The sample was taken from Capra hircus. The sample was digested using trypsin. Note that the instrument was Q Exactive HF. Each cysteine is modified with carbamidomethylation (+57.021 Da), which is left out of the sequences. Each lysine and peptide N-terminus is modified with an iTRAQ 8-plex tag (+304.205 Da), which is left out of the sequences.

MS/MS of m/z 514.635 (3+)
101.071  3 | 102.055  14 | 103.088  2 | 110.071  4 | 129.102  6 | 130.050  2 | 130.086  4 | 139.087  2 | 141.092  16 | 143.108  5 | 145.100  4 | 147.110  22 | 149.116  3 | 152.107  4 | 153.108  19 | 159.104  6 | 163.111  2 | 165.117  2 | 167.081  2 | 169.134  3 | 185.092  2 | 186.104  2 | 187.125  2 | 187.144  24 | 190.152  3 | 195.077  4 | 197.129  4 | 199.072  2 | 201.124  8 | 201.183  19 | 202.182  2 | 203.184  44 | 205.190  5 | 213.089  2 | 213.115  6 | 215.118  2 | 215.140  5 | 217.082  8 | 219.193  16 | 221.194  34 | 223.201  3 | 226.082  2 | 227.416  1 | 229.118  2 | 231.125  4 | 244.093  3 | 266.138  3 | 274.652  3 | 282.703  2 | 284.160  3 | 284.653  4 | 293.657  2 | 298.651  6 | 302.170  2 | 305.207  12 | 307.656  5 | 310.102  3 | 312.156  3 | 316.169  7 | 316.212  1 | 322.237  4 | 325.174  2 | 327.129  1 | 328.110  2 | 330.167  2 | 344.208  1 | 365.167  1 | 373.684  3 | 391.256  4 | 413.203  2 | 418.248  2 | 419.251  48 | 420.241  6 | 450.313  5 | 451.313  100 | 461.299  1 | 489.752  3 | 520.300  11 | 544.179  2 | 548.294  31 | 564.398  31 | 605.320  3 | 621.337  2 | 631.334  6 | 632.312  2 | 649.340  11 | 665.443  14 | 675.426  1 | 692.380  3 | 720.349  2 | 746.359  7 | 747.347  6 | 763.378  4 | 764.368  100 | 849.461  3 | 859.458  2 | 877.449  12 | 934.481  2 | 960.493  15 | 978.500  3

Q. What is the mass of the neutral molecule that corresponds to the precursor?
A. Using (m/z − 1.00728) × 3, the mass is 1540.883 Da.

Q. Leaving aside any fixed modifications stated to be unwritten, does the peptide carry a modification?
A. No.

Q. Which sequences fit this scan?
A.
* NETDLTIK	99%

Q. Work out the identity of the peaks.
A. y1 +K = 451.313 | y2 +I = 564.398 | y2++ = 282.703 | y3 +T = 665.443 | b1 +N = 419.251 | b2 +E = 548.294 | b3 +T = 649.340 | b4 +D = 764.368 | b5 +L = 877.449 | b6 +T = 978.500 | b3-H2O = 631.334 | b3-NH3 = 632.312 | b4-H2O = 746.359 | b4-NH3 = 747.347 | b6-H2O = 960.493 | a1 = 391.256 | a2 = 520.300 | int DL-CO = 201.124 | int DL = 229.118 | immonium E = 102.055 | tag ion = 305.207

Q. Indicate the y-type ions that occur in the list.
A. y1, y2 and y3.